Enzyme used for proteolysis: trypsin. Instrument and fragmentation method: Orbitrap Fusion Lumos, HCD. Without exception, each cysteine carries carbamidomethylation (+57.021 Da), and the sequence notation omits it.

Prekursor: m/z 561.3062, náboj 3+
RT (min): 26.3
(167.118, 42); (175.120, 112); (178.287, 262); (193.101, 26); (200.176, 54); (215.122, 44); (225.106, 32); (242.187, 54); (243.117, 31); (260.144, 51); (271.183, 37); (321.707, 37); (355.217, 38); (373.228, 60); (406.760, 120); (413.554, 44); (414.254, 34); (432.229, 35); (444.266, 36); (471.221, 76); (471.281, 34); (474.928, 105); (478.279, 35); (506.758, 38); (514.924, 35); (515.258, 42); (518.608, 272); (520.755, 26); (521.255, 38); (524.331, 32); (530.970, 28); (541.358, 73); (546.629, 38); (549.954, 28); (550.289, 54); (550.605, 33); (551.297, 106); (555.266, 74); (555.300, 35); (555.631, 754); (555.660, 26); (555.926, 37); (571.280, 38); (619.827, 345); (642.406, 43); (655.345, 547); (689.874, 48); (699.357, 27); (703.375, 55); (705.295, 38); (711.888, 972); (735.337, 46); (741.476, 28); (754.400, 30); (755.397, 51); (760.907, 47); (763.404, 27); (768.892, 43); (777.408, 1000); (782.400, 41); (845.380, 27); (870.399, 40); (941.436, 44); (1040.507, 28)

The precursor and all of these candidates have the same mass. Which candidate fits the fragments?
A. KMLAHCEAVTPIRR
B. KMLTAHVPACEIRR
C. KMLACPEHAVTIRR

(A)

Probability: 99%
Ions assigned: {"y1": 175.120, "y4": 541.358, "y4++": 271.183, "y5": 642.406, "y5++": 321.707, "y6": 741.476, "y7++": 406.760, "y8++": 471.281, "y9++": 551.297, "y10++": 619.827, "y11++": 655.345, "y12++": 711.888, "y12+++": 474.928, "y13++": 777.408, "y13+++": 518.608, "b2": 260.144, "b3": 373.228, "b4": 444.266, "b7": 870.399, "b8": 941.436, "b8++": 471.221, "b9": 1040.507, "b9++": 520.755, "b10++": 571.280, "b13++": 754.400, "y4-NH3": 524.331, "y12-NH3++": 703.375, "y13-NH3++": 768.892, "b2-NH3": 243.117, "b3-H2O": 355.217, "prec-H2O+++": 555.300, "prec-NH3+++": 555.631}